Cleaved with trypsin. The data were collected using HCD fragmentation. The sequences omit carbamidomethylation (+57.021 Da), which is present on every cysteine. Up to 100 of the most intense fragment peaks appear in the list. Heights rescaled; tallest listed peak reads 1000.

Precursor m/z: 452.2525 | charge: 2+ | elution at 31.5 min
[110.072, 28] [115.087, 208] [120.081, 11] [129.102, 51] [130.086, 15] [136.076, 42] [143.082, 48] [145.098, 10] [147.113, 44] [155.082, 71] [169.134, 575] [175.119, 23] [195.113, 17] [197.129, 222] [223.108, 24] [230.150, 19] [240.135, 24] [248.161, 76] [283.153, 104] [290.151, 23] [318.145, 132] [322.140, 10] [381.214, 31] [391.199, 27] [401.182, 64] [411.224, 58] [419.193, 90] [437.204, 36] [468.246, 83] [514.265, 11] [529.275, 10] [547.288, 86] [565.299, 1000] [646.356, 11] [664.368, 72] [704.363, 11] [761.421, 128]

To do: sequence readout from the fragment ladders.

The uncharged mass of the precursor at m/z 452.2525 (2+) is 902.490 Da.

y ions in order from the C-terminus, measured from water plus a proton (19.018):
y1 147.113: +128.095 = K
y2 248.161: +101.048 = T
y3 411.224: +163.063 = Y
y4 468.246: +57.022 = G
y5 565.299: +97.053 = P
y6 664.368: +99.069 = V
y7 761.421: +97.053 = P
From the final y ion to the full peptide (MH+): 142.08 = tentatively A + A

Starting from a proton (1.007), the b series reads from the N-terminus:
b 143.082: +142.075 = tentatively A + A
b 240.135: +97.053 = P

So far the sequence reads [142.075 Da]PVPGYTK, with masses in place of the unread parts.

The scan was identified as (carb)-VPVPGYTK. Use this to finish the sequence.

142.075: (carb)-V, 142.074 by calculation
Peptide mass: 902.486 Da (calculated).

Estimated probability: 99%
Ions assigned:
  147.11 y1
  248.16 y2
  411.22 y3
  468.25 y4
  565.30 y5
  283.15 y5++
  664.37 y6
  761.42 y7
  381.21 y7++
  143.08 b1
  240.14 b2
  129.10 y1-H2O
  130.09 y1-NH3
  230.15 y2-H2O
  547.29 y5-H2O
  646.36 y6-H2O
  115.09 a1
  155.08 internal PG
  169.13 internal PV-CO
  197.13 internal PV
  318.15 internal PGY
  322.14 internal GYT
  419.19 internal PGYT
  514.27 internal PVPGY
  136.08 Y immonium